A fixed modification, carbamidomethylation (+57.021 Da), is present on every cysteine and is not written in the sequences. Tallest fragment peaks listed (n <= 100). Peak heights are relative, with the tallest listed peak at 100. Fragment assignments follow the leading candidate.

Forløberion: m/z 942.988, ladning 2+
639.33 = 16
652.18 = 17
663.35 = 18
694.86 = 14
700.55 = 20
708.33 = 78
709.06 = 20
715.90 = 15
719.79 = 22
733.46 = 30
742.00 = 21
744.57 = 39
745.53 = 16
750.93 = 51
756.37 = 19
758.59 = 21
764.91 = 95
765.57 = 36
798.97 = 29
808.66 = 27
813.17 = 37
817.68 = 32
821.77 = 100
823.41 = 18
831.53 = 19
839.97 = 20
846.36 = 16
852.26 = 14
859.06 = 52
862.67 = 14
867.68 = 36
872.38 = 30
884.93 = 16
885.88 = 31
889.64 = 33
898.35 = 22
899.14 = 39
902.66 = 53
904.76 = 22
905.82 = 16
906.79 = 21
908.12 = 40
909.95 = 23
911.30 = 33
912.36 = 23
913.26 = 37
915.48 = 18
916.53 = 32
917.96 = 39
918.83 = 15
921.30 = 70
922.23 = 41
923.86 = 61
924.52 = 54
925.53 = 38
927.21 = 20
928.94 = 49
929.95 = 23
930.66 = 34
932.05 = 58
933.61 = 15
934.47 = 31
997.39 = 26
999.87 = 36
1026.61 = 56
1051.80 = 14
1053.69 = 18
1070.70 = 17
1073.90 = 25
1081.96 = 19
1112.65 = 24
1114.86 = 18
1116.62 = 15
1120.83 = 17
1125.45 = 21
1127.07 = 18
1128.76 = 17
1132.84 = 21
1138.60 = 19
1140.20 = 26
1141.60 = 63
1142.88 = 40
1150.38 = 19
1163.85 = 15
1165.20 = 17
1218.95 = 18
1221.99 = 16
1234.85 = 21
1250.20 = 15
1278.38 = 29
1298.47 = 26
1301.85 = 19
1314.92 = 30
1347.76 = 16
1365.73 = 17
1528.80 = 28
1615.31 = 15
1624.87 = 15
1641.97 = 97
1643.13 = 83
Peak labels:
y6 744.57
y11 1365.73
b8 1026.61
b9 1141.60
b10 1301.85
b12 1528.80
b13 1641.97
b6-NH3 733.46
b13-NH3 1624.87
p-H2O^2+ 934.47
y6 13C 745.53
b13 13C 1643.13
Suggested sequence: HLLRETFEDCNLLPK
Certainty: 0.99
Elemental formula: C83H133N23O25S | Calculated mass: 1883.9564 Da | Matched intensity: 16% | Backbone bonds with an ion: 6 of 14 | Protein: Asparagine synthetase [glutamine-hydrolyzing] (Asns, Q61024) | Position in protein: 446-460 | Measured neutral mass: 1883.961 Da

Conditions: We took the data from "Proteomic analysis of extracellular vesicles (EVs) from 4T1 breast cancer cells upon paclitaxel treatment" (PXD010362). The sample was prepared from Mus musculus. Conditions of this sample: strain: 4T1; material: extracellular vesicles; treatment: vehicle (cremophor); time: 72 h; medium: EV-depleted medium with 5% FBS. Instrument = LTQ Orbitrap Elite. MS2 resolution: low (0.5 m/z tolerance).